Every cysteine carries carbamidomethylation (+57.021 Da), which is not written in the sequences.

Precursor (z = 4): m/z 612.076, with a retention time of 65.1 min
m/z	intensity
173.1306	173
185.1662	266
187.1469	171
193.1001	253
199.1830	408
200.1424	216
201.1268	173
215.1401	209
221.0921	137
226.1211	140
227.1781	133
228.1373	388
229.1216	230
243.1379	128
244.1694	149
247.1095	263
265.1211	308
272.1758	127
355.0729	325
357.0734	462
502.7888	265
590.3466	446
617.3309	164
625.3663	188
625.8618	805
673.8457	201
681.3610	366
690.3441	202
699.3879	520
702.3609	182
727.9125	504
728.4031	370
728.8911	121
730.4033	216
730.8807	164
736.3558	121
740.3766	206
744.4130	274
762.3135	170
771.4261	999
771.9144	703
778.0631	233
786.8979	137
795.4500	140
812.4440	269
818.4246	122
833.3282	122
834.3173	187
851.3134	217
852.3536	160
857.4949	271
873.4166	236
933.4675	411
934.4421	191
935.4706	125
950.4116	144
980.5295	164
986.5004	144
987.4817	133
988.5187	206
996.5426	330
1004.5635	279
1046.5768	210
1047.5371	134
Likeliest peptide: ILDKCNEIINWLDKNQTAEK
Reliability: 0.90
PTMs: only the fixed ones
Molecular formula: C106H173N29O35S
Share of listed intensity explained: 15%
Bonds covered: 9 of 19
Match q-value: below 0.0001
Protein: Heat shock cognate 71 kDa protein (HSPA8, P11142)
Location: 570-589
Species: Homo sapiens
Measured neutral mass: 2444.275 Da
Stretches of unproven order: D3-E7, N10-L12, Q16-K20
Identified fragments: a2+ 199.1830; b2+ 227.1781; y11++ 673.8457; y6+ 690.3441; y18+++ 740.3766; y19+++ 778.0631; y7+ 818.4246; b7+ 873.4166; y8+ 933.4675; b15++ 935.4706; b8+ 986.5004

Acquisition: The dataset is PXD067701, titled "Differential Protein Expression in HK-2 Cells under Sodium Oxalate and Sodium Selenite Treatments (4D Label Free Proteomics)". Origin (species): Homo sapiens. Conditions of this sample: strain: HK-2; material: cells. Digest: trypsin. The peptide ions were fragmented by HCD; the mass spectrometer was Q Exactive.